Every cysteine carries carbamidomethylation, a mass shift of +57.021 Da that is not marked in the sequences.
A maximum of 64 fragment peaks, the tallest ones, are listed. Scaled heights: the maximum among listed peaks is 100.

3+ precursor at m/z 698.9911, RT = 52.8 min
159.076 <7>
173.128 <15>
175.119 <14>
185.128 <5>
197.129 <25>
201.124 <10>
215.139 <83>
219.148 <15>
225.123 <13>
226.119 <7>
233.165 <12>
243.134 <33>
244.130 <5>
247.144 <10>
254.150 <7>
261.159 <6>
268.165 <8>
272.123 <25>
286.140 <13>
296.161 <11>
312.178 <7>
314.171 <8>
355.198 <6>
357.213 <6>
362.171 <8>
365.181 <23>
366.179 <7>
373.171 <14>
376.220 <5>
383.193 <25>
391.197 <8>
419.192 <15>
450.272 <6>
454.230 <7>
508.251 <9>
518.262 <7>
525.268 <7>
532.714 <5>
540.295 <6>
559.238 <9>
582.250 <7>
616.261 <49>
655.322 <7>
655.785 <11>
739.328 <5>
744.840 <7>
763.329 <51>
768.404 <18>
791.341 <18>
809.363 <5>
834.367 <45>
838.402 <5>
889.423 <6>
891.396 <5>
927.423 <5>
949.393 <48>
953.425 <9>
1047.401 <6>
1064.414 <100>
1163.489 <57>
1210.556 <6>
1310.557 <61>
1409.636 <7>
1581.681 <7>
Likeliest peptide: ELASLGDVFVDDAFGSCHR 99%
Modified residues: only the fixed ones | Theoretical neutral mass: 2093.9477 Da | Precursor error: +1.8 ppm | Matched intensity: 77% | Backbone bonds with an ion: 14 of 18 | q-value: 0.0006 | Source protein: Phosphoglycerate kinase (pgk, E6MEK8) | Residues: 135-153 | Protein's organism: Pseudoramibacter alactolyticus | Neutral mass: 2093.951 Da
Interpreted peaks: y1 175.119; y2 312.178; y4 559.238; y5 616.261; y6 763.329; y7 834.367; y8 949.393; y9 1064.414; y9^2 532.714; y10 1163.489; y10^2 582.250; y11 1310.557; y11^2 655.785; y12 1409.636; y14 1581.681; y14^2 791.341; y16^2 891.396; b2 243.134; b3 314.171; y9-NH3 1047.401; b2-H2O 225.123; b3-H2O 296.161; b4-H2O 383.193; a2 215.139; int(AS) 159.076; int(SL-CO) 173.128; int(LA) 185.128; int(SL) 201.124; int(VF-CO) 219.148; int(VF) 247.144; int(GDV) 272.123; int(LGD) 286.140; int(DVF) 362.171; int(SLGD) 373.171; int(GDVF) 419.192

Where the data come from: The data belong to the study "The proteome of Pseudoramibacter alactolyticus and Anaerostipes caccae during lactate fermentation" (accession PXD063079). Organisms in this study: Anaerostipes caccae and Pseudoramibacter alactolyticus. Proteomics of the chain-elongating bacteria Pseudoramibacter alactolyticus and Anaerostipes caccae grown on lactate with added acetate. For P. alactolyticus, the effect of leaving out acetate on the soluble proteome was also tested by comparing cultures grown on lactate with and without acetate. Sample details: material: cells; time: mid-exponential phase. Digestion: trypsin. Instrument used: Q Exactive. Fragmentation used: HCD.